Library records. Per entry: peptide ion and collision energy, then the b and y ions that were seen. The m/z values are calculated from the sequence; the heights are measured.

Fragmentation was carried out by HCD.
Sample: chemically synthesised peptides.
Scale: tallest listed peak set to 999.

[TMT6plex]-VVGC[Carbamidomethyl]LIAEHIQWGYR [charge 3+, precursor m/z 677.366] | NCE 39
175.1190	210	y1+
329.2386	280	b1+
338.1823	20	y2+
395.2037	130	y3+
428.3070	230	b2+
480.2459	60	y7++
485.3285	270	b3+
580.2858	20	y9++
581.2831	210	y4+
604.8366	80	b9++
645.3591	999	b4+
661.3786	10	b10++
709.3416	400	y5+
758.4432	819	b5+
822.4257	480	y6+
846.9583	10	b13++
871.5273	260	b6+
942.5644	180	b7+
959.4846	290	y7+
1071.6069	250	b8+
1088.5272	150	y8+
1159.5643	320	y9+
1272.6484	80	y10+
1385.7324	20	y11+
1602.7845	10	y13+

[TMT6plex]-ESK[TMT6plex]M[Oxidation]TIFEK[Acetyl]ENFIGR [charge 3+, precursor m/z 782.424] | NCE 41
175.1190	999	y1+
232.1404	749	y2+
345.2245	340	y3+
359.2128	959	b1+
402.2550	599	b3++
446.2448	450	b2+
492.2929	380	y4+
526.2966	220	b5++
582.8386	130	b6++
606.3358	909	y5+
656.3728	150	b7++
720.8941	180	b8++
735.3784	330	y6+
803.5027	140	b3+
905.4839	929	y7+
1034.5265	370	y8+
1181.5950	769	y9+
1294.6790	749	y10+
1395.7267	200	y11+

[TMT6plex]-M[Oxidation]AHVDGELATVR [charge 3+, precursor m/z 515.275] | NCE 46
175.1190	999	y1+
274.1874	140	y2+
293.1544	280	b3++
342.6887	20	b4++
375.2350	190	y3+
377.2056	569	b1+
400.2021	90	b5++
428.7129	50	b6++
446.2722	380	y4+
448.2427	559	b2+
493.2342	80	b7++
585.3016	270	b3+
688.3988	90	y6+
745.4203	729	y7+
860.4472	579	y8+
959.5156	160	y9+

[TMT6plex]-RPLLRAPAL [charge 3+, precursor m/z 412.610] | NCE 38
132.1019	999	y1+
193.6393	882	b1++
203.1390	59	y2+
298.7077	176	b3++
300.1918	294	y3+
355.2498	353	b4++
371.2289	59	y4+
386.2713	235	b1+
433.3003	353	b5++
517.3452	118	b7++
527.3300	588	y5+
640.4141	529	y6+
709.4922	118	b4+
753.4981	235	y7+
850.5509	764	y8+

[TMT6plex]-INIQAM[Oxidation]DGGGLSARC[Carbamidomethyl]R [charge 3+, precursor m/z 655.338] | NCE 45
175.1190	250	y1+
246.1290	10	y3++
281.6476	80	y4++
325.1636	30	y5++
335.1496	100	y2+
343.2543	280	b1+
381.7056	20	y6++
410.2163	40	y7++
438.7271	30	y8++
457.2972	999	b2+
467.2378	500	y9++
524.7513	40	y10++
562.2878	10	y4+
570.3813	370	b3+
649.3198	30	y5+
698.4398	310	b4+
762.4039	10	y6+
769.4769	100	b5+
819.4254	10	y7+
876.4468	10	y8+
933.4683	70	y9+
1048.4952	20	y10+

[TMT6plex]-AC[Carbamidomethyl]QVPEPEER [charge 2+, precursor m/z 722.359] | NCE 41
175.1190	539	y1+
301.2073	250	b1+
304.1616	579	y2+
461.2380	310	b2+
530.2569	849	y4+
589.2966	999	b3+
688.3650	609	b4+
756.3522	420	y6+
785.4177	30	b5+
855.4207	110	y7+
914.4603	260	b6+
983.4792	70	y8+
1140.5557	40	b8+
1143.5099	130	y9+
1269.5983	60	b9+

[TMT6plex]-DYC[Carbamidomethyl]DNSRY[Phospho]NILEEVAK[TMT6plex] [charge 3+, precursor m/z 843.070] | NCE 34
345.1971	729	b1+
376.2757	999	y1+
447.3128	929	y2+
508.2605	170	b2+
546.3813	679	y3+
570.7507	140	b7++
668.2911	110	b3+
675.4238	589	y4+
692.2656	90	b8++
749.2870	370	b9++
772.4078	90	y10++
783.3181	899	b4+
804.4664	609	y5+
805.8290	410	b10++
815.9238	210	y11++
862.3711	340	b11++
872.9453	639	y12++
897.3610	140	b5+
917.5505	440	y6+
926.8923	300	b12++
930.4587	80	y13++
991.4136	250	b13++
1010.4741	70	y14++
1030.6345	80	y7+
1040.9479	160	b14++
1076.4664	60	b15++
1092.0057	150	y15++
1144.6775	140	y8+